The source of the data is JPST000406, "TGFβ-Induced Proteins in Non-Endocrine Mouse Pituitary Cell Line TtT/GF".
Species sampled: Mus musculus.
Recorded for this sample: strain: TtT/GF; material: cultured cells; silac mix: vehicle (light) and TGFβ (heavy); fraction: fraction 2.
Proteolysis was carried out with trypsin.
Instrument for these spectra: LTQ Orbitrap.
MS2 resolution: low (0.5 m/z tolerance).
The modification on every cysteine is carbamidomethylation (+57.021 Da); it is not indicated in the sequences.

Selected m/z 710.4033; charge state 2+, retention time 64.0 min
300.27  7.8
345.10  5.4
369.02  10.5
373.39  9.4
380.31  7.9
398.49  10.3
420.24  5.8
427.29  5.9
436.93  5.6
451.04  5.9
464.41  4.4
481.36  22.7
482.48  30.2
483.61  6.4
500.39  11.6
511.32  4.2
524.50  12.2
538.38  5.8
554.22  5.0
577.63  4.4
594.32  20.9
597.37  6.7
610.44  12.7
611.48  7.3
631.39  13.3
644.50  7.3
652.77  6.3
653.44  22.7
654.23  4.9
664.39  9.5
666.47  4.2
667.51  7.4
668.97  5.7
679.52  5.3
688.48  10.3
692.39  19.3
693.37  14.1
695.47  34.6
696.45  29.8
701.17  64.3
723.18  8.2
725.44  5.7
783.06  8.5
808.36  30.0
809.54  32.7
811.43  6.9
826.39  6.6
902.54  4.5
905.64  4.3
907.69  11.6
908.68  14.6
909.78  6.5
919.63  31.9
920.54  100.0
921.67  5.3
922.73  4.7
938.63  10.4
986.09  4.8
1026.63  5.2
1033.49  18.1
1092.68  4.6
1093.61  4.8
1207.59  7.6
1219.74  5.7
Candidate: SLGEIPIVESEIK(+6) [almost certain, 99%]
Formula: C57[13C]6H108N14O22; Error: -3.1 ppm; Backbone bonds with an ion: 6 of 12; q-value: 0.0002; Neutral mass: 1418.792 Da
Marked peaks: 464.41 -> y4-H2O, 482.48 -> y4, 483.61 -> y4 13C, 500.39 -> b5, 594.32 -> y5-NH3, 597.37 -> b6, 610.44 -> y11²⁺, 692.39 -> b7-H2O or y6-H2O, 701.17 -> precursor-H2O²⁺, 809.54 -> b8, 902.54 -> y8-H2O, 920.54 -> y8, 921.67 -> y8 13C, 938.63 -> b9, 1033.49 -> y9, 1219.74 -> y11